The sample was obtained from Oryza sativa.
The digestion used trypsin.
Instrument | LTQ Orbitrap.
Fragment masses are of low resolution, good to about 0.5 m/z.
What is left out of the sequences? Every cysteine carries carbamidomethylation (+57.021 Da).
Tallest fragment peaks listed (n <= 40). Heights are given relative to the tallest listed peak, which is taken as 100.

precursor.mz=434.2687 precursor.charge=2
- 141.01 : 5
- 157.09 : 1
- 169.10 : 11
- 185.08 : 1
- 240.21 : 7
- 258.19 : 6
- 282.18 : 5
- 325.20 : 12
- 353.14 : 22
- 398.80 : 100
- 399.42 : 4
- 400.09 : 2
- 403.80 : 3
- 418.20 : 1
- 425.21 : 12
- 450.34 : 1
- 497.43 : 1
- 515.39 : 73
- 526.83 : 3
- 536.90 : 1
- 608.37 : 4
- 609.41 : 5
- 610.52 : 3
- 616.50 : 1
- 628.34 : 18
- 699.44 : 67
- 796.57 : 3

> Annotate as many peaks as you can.
mz,ion
141.01,a2
169.10,b2
240.21,b3
258.19,y5++
325.20,a4
353.14,b4
398.80,y8++
425.21,p-H2O++
450.34,b5
515.39,y5
608.37,b7
628.34,y6
699.44,y7
796.57,y8

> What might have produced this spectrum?
APALPASLK
Certainty: almost certain
Could also be: nothing close